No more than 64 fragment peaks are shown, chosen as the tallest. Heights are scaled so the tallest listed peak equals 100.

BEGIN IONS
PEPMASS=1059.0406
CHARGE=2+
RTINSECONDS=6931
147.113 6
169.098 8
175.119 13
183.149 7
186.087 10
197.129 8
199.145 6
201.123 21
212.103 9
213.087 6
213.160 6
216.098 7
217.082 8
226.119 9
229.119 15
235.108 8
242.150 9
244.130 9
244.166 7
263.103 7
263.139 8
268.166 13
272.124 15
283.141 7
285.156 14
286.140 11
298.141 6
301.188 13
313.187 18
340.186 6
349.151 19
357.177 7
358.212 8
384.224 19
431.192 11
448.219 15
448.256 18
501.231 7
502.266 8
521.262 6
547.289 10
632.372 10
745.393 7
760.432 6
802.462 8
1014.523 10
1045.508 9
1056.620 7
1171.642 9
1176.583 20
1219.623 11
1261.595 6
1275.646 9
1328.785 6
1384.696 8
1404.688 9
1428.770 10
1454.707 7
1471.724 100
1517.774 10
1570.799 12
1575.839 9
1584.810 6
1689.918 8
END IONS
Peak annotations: {"201.123": "a2", "1176.583": "y11", "448.256": "y4", "313.187": "QAI internal", "229.119": "b2", "301.188": "y3", "286.140": "b3", "632.372": "y6", "1517.774": "y14", "242.150": "LGA internal", "1404.688": "y13", "1275.646": "y12", "226.119": "SGV-18 internal", "244.130": "SGV internal", "501.231": "b6", "357.177": "b4", "216.098": "GAS internal", "244.166": "y2", "760.432": "y7", "147.113": "y1"}
Best hit: DLGASGVLEVGNNMQAIFGPK (99%)
Monoisotopic mass: 2116.0623 Da
Precursor error: +2.1 ppm
Backbone bonds with an ion: 14 of 20
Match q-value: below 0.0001
Protein: PTS system glucose-specific EIICBA component (ptsG, Q99X32)
Location: 468-488
Organism: Staphylococcus aureus
Residues the ladder does not order: D1-L2, S5-G6, G11-M14, A16-I17

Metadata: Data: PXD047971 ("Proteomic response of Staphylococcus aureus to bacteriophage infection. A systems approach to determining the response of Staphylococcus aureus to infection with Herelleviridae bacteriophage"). The sample is from Staphylococcus aureus. Cells were lysed with lysostaphin and deoxycholate, reduced with TCEP, alkylated with chloroacetamide, precipitated with chloroform-methanol, digested with trypsin and desalted on C18. Analysis was by nanoLC reversed-phase C18 on a Q Exactive HF-X with nano-ESI. Sample conditions: strain: SA191REV (sequence type 239); material: cells; medium: LB. Digestion enzyme: trypsin.